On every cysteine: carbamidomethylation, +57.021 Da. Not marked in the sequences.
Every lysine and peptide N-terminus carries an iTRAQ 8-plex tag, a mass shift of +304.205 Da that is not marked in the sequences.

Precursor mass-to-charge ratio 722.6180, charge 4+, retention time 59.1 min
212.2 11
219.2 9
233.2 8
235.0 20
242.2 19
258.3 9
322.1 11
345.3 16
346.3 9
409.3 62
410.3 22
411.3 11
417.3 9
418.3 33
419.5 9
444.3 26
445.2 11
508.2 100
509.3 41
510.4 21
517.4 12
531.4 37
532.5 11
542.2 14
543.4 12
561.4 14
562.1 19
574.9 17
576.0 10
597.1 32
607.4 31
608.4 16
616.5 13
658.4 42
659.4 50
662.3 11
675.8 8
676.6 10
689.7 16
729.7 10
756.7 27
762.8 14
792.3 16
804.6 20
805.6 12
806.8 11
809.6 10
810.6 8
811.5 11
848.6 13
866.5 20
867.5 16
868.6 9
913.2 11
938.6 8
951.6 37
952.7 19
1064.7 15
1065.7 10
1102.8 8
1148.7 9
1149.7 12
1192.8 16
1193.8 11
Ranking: {"LISGEFIGALAM[Oxidation]SEPNAGSDVVSM[Oxidation]R": 0.99}
Elemental formula: C116[13C]7H203N32[15N]O42S2; Calculated monoisotopic mass: 2886.4410 Da; Precursor mass error: +0.7 ppm; Measured neutral mass: 2886.443 Da
Ions assigned: {"y2": 322.1, "y3": 409.3, "y3 M+1": 410.3, "b1": 418.3, "b1 M+1": 419.5, "y4": 508.2, "y4 M+1": 509.3, "b2": 531.4, "b2 M+1": 532.5, "y11^2+": 574.9, "b9^2+": 597.1, "y5": 607.4, "y5 M+1": 608.4, "y14^2+": 756.7, "b12^2+": 762.8, "y15^2+": 792.3, "b5": 804.6, "b5 M+1": 805.6, "y16^2+": 848.6, "y8": 866.5, "b6": 951.6, "b6 M+1": 952.7, "b7": 1064.7, "b7 M+1": 1065.7, "y11": 1148.7, "b9": 1192.8, "b9 M+1": 1193.8}

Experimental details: The sample was obtained from Rattus rattus. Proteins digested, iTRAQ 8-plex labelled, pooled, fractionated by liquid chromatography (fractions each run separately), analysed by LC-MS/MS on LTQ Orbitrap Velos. Recorded for this sample: material: INS-1E insulinoma cells; strain: INS-1E. Digestion: trypsin. How were the spectra acquired? On LTQ Orbitrap Velos, using CID. Fragment masses are of low resolution, good to about 0.5 m/z.